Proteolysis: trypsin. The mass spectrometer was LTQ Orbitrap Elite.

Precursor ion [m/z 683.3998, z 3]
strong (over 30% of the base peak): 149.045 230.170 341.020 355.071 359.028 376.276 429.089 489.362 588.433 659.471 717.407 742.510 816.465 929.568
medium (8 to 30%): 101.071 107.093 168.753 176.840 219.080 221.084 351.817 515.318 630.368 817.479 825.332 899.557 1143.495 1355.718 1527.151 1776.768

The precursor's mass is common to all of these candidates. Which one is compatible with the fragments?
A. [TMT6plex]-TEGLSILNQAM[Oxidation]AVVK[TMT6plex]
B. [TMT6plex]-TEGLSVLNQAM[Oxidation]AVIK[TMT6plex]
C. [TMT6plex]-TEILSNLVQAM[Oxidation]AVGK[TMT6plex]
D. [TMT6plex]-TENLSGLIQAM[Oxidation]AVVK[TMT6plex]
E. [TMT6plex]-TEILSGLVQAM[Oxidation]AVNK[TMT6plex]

(B)

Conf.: very high
Peak labels:
imm(Q)	101.07
intact tag	230.17
y1	376.28
y2	489.36
y3	588.43
b4	630.37
y4	659.47
b5	717.41
y5-CH4SO	742.51
b6	816.47
b7	929.57